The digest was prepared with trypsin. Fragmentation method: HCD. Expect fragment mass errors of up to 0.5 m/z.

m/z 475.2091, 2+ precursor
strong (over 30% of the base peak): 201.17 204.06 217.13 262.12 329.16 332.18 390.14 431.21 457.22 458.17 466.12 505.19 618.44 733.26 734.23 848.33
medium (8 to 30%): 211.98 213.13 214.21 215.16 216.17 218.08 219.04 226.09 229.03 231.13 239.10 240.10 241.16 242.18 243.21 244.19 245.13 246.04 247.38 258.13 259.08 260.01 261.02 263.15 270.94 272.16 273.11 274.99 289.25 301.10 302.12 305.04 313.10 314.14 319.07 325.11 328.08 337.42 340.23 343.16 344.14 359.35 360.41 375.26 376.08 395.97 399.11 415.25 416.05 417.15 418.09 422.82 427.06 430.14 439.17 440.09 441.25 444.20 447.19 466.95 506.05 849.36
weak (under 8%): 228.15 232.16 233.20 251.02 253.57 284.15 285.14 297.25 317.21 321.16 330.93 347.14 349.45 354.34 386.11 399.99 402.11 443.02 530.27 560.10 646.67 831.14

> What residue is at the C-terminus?
K, lysine.

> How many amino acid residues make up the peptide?
A total of 9 residues.

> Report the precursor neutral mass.
948.404 Da, from (m/z − 1.00728) × 2.

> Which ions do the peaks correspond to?
204.06: y2; 217.13: b2; 314.14: b3-H2O; 319.07: y3; 332.18: b3; 390.14: y4; 427.06: b4-H2O; 466.12: parent-H2O^2; 505.19: y5; 506.05: y5 iso1; 560.10: b5; 618.44: y6; 733.26: y7; 734.23: y7 iso1; 848.33: y8; 849.36: y8 iso1

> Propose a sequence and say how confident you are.
- TDDLDADGK	confident

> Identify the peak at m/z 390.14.
The m/z 390.14 peak is y4, meaning the last 4 residues (ADGK), charge 1+.

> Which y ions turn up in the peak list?
y2, y3, y4, y5, y6, y7 and y8.

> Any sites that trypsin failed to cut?
No site was missed.